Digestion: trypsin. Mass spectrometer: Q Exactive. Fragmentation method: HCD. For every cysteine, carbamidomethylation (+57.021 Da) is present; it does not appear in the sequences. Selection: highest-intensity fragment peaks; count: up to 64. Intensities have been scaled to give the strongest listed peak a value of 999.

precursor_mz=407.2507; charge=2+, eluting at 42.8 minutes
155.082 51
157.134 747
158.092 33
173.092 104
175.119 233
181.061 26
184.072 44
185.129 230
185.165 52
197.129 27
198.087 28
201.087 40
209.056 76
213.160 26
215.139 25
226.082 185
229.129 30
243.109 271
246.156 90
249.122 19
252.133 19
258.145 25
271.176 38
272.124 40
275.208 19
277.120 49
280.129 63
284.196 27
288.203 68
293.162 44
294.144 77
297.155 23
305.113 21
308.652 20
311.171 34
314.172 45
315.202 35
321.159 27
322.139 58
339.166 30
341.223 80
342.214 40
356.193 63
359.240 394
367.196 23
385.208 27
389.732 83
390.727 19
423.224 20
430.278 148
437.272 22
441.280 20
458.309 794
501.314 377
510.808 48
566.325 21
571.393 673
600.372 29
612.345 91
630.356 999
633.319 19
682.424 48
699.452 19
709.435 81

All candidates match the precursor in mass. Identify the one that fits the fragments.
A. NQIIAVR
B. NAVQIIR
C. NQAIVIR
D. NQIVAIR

NQIVAIR, option D. Totals of matched b and y ions: 6 for A, 3 for B, 5 for C and 8 for D.

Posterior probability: 99%
Peak labels:
458.309 → y4
157.134 → int AI-CO
571.393 → y5
359.240 → y3
243.109 → b2
175.119 → y1
185.129 → int AI
226.082 → b2-NH3
288.203 → y2
356.193 → b3
185.165 → int IV-CO
682.424 → y6-NH3
342.214 → y3-NH3
271.176 → y2-NH3
158.092 → y1-NH3
339.166 → b3-NH3
284.196 → int IVA
213.160 → int IV
441.280 → y4-NH3
699.452 → y6